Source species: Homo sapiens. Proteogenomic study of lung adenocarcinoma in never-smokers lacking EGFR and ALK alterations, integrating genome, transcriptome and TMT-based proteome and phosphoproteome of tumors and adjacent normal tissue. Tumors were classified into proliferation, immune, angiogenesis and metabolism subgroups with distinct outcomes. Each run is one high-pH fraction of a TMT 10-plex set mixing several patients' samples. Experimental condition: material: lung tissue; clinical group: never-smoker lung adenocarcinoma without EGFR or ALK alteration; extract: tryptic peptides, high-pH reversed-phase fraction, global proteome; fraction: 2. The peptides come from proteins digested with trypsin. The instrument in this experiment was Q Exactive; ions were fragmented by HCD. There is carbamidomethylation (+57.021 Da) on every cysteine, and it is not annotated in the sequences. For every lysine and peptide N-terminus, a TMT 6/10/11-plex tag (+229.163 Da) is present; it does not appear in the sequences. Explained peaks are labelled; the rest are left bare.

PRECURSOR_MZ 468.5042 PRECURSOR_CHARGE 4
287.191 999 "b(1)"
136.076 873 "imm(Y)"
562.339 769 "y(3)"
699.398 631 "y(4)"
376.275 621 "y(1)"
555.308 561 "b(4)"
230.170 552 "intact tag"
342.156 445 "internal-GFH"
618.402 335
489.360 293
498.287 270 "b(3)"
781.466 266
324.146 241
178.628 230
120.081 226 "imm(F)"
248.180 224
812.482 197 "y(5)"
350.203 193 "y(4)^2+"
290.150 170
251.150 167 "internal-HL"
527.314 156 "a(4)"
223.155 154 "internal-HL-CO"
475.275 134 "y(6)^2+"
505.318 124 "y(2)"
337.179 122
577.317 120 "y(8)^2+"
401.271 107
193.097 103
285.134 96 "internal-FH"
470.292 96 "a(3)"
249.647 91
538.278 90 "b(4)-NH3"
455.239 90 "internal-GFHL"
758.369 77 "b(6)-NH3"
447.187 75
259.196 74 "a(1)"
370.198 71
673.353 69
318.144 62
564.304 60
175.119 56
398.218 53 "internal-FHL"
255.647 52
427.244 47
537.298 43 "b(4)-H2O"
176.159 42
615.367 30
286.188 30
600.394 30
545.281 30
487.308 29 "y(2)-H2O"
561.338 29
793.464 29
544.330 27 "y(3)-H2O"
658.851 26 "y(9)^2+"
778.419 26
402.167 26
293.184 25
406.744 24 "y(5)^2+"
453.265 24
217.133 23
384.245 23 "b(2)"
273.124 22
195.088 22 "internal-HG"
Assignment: GPNGYGFHLHGEK (secure)
Mods: only the fixed ones
Calculated monoisotopic mass: 1869.9892 Da
Error: -0.8 ppm
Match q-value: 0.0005
Species: Homo sapiens